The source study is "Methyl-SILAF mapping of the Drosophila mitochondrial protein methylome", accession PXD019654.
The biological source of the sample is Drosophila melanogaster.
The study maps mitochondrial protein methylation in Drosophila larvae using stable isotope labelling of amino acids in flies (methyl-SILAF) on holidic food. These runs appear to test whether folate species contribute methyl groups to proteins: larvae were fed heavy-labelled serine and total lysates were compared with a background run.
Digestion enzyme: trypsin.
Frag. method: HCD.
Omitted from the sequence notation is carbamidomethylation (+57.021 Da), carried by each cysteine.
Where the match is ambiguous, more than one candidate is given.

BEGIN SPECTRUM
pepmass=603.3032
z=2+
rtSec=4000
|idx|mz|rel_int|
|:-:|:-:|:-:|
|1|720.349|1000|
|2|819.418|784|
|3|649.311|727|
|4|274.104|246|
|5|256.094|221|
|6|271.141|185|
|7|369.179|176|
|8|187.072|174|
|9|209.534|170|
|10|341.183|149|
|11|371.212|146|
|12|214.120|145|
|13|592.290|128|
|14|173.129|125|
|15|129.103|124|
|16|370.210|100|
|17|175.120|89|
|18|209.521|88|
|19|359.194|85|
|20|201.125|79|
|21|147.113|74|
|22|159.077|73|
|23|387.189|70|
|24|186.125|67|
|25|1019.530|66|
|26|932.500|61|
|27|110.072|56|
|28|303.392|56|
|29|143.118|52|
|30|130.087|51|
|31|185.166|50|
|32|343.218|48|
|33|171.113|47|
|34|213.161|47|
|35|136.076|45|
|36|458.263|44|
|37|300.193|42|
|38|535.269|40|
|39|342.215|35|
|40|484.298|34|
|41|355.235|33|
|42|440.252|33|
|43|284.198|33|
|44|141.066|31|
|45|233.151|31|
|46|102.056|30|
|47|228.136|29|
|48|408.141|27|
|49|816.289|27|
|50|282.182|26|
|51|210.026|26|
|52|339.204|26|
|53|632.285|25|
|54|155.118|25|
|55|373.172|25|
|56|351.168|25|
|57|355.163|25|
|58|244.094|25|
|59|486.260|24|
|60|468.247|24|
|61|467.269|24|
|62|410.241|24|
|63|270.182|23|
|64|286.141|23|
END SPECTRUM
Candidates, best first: {"GESIVAGGGMTAR": 0.99}
PTMs: none
Monoisotopic mass: 1204.5870 Da
Precursor error: +4.0 ppm
Share of listed intensity explained: 69%
Cleavages seen: 8 of 12
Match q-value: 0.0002
From protein: Dehydrogenase/reductase 4 (Dhrs4, Q9VRJ4)
Organism: Drosophila melanogaster
Peptide ends: one end was not made by the enzyme
Order taken from the database: G1-E2, G9-A12
Peak assignments: 102.056 (imm. E); 143.118 (internal VA-CO); 159.077 (a2); 171.113 (internal VA); 173.129 (internal SI-CO); 175.120 (y1); 185.166 (internal IV-CO); 187.072 (b2); 201.125 (internal SI); 213.161 (internal IV); 228.136 (internal VAG); 256.094 (b3-H2O); 274.104 (b3); 282.182 (internal SIV-H2O); 284.198 (internal IVA); 300.193 (internal SIV); 359.194 (a4); 369.179 (b4-H2O); 387.189 (b4); 458.263 (a5); 468.247 (b5-H2O); 486.260 (b5); 535.269 (y5); 592.290 (y6); 632.285 (y7-NH3); 649.311 (y7); 720.349 (y8); 819.418 (y9); 932.500 (y10); 1019.530 (y11)